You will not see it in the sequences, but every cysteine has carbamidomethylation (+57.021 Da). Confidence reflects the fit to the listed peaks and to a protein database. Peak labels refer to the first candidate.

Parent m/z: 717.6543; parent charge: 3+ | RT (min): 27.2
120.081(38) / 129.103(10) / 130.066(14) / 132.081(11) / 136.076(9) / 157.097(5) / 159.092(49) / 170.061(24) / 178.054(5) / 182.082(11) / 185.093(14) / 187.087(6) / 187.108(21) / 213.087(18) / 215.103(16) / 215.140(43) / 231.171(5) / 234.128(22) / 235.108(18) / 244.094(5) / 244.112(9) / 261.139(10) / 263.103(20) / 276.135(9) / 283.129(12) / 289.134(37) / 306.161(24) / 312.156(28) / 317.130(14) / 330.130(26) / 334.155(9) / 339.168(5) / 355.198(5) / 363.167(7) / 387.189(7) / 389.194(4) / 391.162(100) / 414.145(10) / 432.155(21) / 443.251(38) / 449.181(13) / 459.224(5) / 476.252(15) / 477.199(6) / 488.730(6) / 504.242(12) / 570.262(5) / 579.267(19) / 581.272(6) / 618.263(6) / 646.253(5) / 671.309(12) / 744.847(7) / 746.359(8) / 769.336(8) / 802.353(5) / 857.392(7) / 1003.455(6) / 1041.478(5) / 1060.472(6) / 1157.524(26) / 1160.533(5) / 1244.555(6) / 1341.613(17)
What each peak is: 182.082 y1, 283.129 y2, 769.336 y7, 1003.455 y9, 1060.472 y10, 1157.524 y11, 579.267 y11++, 1244.555 y12, 1341.613 y13, 671.309 y13++, 744.847 y14++, 802.353 y15++, 334.155 b2, 449.181 b3, 570.262 y11-H2O++, 306.161 a2, 330.130 int(DVD), 339.168 int(PSPG), 389.194 int(PGPH), 459.224 int(VDFP), 477.199 int(FDVD), 120.081 Imm-F, 136.076 Imm-Y, 159.092 Imm-W
Best candidate: WFDVDFPSPGPHGGDKETY - 99%
Share of listed intensity explained: 34%; Bonds covered: 12 of 18; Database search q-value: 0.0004; Protein's organism: Homo sapiens; Precursor neutral mass: 2149.941 Da; Cleavage: one end was not made by the enzyme; Order taken from the database: W1-F2, P11-H12, G13-E17

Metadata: Sample from Homo sapiens. The proteins underwent trypsin digestion. Mass spectrometer used: Q Exactive HF.